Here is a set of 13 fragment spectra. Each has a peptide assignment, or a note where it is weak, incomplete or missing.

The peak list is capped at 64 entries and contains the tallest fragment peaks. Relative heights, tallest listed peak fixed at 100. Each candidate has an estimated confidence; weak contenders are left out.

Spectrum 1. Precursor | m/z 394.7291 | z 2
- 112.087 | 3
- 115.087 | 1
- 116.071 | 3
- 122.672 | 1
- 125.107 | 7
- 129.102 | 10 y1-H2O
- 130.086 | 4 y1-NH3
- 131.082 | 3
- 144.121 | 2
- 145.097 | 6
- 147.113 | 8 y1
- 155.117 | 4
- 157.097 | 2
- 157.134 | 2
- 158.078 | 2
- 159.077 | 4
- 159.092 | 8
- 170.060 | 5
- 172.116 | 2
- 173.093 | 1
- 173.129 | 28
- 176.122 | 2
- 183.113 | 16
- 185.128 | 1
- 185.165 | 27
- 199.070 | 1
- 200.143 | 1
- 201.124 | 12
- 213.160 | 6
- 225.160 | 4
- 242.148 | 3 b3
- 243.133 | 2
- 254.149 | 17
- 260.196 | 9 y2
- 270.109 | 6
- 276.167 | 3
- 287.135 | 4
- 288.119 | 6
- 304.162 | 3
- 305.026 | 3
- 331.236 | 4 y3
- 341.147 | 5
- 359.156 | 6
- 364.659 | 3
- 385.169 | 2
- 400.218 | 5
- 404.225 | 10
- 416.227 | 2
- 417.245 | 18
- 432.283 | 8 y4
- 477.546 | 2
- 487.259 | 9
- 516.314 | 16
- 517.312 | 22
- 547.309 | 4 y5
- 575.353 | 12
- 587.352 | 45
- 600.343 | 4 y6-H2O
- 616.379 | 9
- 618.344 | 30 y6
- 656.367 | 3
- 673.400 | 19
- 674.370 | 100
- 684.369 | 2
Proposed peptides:
* GLADTALK: fairly high
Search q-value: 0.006 | Protein's organism: Bacillus subtilis | Measured neutral mass: 787.444 Da

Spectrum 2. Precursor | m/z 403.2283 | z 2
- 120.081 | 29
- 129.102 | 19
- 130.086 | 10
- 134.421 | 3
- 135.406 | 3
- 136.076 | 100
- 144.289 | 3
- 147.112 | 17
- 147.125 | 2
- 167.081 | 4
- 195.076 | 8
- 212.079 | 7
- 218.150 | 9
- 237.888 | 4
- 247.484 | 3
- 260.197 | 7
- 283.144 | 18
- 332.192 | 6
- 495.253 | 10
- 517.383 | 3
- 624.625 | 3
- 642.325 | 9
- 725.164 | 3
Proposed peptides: none found
Measured neutral mass: 804.442 Da

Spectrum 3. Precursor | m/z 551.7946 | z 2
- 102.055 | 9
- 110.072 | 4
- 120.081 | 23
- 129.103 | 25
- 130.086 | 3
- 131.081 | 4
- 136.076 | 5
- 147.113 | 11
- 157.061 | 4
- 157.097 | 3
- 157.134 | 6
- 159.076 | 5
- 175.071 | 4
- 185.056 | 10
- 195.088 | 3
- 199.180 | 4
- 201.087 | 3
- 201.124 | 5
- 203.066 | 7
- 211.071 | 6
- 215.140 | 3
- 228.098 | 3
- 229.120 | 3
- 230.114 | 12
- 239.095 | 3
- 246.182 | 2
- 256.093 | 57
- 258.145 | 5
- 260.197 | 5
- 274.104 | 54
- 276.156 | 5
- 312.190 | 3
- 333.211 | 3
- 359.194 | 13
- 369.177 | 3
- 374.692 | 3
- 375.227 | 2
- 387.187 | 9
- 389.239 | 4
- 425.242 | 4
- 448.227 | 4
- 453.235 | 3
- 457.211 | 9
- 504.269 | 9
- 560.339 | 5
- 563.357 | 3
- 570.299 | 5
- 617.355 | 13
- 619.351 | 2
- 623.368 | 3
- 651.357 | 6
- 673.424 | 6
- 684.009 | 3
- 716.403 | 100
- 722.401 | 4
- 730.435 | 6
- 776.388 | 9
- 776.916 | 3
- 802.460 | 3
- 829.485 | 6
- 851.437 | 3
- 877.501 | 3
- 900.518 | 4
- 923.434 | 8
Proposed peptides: unidentified
Measured neutral mass: 1101.575 Da

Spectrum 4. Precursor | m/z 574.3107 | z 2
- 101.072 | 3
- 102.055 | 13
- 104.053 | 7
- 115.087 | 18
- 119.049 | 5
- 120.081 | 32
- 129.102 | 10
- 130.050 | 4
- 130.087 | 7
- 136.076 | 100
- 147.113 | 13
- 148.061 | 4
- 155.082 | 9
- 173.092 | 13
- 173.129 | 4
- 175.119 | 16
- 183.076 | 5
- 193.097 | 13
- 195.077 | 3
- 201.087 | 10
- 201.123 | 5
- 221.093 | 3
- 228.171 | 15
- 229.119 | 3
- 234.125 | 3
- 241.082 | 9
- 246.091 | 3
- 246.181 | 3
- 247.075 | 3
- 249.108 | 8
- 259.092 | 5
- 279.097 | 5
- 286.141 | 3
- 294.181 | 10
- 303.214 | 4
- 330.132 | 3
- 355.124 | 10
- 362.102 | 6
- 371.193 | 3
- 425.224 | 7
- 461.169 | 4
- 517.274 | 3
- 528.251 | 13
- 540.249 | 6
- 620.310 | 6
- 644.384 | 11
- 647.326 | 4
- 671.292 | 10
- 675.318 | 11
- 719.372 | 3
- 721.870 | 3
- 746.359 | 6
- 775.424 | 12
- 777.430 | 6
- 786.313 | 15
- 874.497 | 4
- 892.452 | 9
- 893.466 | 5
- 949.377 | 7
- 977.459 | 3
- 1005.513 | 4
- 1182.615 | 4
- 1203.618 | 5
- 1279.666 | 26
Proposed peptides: not identified
Measured neutral mass: 1146.607 Da

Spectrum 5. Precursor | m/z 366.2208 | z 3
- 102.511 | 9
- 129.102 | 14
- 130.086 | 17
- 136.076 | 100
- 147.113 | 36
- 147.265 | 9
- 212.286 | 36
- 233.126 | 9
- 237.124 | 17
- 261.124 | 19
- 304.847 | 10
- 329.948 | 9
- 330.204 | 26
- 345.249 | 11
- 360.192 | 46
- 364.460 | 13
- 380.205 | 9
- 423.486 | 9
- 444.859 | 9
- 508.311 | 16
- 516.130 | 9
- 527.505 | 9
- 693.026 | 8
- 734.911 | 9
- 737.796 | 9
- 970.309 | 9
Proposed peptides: unassigned
Measured neutral mass: 1095.641 Da

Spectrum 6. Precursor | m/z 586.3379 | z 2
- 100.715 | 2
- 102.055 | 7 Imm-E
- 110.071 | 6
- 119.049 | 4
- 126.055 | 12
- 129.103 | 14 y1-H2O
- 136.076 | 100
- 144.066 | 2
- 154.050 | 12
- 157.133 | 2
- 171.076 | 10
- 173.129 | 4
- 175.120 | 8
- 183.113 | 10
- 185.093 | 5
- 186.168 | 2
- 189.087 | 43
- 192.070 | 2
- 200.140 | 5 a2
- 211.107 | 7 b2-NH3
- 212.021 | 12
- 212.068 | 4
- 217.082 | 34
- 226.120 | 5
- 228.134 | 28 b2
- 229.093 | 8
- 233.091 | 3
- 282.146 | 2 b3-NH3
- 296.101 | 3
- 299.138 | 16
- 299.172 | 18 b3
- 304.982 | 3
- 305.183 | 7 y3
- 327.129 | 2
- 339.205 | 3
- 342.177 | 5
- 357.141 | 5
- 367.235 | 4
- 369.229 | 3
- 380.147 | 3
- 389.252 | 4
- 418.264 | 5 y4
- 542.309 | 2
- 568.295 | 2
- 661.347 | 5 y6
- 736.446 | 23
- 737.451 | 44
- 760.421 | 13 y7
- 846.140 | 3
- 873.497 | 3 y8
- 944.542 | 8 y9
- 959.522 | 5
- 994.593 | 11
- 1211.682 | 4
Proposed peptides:
* LNALVNEISAK: high
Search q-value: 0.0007 | Protein's organism: Bacillus subtilis | Measured neutral mass: 1170.661 Da

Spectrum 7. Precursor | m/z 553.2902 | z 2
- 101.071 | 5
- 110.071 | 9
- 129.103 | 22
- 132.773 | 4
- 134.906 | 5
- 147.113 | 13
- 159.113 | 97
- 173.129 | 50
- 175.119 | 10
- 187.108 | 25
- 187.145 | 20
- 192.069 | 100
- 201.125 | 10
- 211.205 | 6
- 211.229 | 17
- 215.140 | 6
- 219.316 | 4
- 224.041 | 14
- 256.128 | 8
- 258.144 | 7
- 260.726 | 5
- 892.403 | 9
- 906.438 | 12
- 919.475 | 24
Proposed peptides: none found
Measured neutral mass: 1104.566 Da

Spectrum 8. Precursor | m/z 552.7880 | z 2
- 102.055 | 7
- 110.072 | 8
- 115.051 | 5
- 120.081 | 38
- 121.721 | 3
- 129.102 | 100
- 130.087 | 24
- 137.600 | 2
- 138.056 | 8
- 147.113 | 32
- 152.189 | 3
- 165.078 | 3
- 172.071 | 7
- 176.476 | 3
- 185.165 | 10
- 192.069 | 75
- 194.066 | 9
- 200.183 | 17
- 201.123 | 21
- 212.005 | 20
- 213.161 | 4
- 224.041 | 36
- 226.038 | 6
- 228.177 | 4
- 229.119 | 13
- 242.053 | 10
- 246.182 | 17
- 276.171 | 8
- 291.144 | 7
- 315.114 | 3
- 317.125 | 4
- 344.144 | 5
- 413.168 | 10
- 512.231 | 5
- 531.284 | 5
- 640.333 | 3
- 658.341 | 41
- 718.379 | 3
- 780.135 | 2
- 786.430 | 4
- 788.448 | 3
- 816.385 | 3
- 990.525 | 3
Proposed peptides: unassigned
Measured neutral mass: 1103.561 Da

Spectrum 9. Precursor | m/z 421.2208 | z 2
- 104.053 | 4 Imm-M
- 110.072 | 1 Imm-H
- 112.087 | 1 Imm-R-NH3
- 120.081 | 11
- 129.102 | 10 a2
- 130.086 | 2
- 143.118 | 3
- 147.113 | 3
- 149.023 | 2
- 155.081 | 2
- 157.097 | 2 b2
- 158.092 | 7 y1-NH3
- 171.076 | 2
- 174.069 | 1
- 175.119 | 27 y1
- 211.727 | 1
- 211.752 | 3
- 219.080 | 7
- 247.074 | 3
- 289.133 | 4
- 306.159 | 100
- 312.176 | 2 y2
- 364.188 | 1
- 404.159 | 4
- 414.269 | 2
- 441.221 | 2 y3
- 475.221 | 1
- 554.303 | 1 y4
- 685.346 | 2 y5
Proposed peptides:
* GVMIEHR: fairly high
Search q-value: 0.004 | Protein's organism: Bacillus subtilis | Measured neutral mass: 840.427 Da

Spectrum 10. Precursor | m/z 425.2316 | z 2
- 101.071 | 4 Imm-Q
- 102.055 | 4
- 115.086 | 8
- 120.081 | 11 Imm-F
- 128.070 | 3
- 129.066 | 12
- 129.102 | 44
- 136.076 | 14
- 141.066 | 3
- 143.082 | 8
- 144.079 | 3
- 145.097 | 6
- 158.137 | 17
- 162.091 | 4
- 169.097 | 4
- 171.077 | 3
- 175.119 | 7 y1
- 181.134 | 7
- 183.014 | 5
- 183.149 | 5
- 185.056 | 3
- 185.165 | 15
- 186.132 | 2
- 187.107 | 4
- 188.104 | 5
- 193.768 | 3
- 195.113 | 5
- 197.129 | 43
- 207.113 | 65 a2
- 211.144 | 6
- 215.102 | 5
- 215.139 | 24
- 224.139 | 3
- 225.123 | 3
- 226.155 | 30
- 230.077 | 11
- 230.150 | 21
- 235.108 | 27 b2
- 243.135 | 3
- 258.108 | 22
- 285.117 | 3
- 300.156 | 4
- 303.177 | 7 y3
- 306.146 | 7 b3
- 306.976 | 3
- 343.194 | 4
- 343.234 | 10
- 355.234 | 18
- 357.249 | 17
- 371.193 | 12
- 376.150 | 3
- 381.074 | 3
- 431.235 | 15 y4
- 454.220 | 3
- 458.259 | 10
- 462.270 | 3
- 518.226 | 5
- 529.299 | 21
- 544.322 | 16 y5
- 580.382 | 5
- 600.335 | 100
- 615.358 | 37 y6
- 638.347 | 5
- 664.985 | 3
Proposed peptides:
* SFAIQAGR: medium
Measured neutral mass: 848.449 Da

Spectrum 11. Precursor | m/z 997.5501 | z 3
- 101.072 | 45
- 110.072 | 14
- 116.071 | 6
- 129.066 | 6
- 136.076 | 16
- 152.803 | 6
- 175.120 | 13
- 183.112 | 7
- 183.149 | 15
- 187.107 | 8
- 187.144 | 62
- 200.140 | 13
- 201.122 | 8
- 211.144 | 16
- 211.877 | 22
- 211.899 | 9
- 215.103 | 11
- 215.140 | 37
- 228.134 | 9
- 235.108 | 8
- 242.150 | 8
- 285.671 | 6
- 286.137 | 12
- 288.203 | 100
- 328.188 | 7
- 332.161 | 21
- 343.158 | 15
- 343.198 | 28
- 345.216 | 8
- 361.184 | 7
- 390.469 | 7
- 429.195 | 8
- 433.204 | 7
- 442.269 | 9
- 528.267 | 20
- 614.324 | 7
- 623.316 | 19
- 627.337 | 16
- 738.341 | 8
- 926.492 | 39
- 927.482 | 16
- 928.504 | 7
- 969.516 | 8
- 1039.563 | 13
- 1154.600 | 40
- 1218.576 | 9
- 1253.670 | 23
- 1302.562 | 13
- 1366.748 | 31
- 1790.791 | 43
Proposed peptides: no peptide assigned
Measured neutral mass: 2989.628 Da

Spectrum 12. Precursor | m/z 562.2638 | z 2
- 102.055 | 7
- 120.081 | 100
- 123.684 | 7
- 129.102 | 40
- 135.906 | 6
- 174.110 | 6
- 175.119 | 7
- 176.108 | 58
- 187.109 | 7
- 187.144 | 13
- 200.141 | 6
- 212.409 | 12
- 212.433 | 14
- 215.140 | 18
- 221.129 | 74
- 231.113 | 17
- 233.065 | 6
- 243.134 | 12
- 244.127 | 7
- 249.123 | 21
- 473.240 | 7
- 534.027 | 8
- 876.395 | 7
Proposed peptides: not identified
Measured neutral mass: 1122.513 Da

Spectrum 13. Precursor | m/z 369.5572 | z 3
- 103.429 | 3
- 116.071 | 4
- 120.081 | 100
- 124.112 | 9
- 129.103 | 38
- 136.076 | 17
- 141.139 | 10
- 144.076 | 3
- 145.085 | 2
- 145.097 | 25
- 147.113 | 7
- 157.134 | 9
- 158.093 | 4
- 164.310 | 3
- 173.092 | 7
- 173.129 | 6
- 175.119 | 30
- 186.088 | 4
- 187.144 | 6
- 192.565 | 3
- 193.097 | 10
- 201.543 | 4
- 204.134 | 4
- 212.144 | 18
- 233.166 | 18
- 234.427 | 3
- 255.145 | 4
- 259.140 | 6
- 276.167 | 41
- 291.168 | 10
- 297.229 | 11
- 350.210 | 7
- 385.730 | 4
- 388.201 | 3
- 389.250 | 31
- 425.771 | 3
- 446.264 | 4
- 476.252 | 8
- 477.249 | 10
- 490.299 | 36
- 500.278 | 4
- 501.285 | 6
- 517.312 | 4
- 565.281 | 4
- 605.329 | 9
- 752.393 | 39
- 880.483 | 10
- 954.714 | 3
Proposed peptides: unknown
Measured neutral mass: 1105.650 Da

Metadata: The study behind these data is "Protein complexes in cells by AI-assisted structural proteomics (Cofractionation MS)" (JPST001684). In terms of species, the sample is from Bacillus subtilis subsp. subtilis str. 168. The proteins were cleaved with trypsin. What were the spectra measured on? Q Exactive.